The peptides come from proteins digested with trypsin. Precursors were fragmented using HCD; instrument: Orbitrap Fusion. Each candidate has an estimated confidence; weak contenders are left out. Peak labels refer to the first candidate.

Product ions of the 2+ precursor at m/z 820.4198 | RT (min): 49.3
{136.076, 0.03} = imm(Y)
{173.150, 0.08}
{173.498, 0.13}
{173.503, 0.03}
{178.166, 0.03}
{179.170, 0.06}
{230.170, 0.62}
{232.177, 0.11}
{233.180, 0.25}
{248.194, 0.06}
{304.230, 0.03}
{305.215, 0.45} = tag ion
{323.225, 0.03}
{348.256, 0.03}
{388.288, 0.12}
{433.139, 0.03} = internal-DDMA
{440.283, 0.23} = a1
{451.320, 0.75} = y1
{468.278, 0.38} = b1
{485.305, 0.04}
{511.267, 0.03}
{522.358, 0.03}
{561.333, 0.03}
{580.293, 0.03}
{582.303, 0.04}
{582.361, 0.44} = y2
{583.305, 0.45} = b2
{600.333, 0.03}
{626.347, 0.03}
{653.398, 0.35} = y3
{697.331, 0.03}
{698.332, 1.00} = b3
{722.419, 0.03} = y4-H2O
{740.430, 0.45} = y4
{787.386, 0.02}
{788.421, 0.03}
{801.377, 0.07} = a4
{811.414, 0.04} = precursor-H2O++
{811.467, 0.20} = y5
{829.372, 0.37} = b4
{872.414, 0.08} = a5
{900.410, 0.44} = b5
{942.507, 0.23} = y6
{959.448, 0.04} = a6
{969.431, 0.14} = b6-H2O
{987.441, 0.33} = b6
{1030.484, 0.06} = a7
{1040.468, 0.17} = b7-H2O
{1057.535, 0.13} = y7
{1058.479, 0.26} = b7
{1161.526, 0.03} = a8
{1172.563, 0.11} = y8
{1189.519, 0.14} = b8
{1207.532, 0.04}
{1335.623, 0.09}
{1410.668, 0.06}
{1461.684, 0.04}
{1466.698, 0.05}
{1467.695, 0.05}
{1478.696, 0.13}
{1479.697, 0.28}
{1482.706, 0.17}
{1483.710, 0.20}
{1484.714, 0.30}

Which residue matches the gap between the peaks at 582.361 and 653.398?
The separation is 71.037, consistent with alanine (A) at residue mass 71.037.

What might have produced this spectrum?
(tmtpro)-YDDMASAMK(tmtpro) 99%

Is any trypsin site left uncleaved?
None.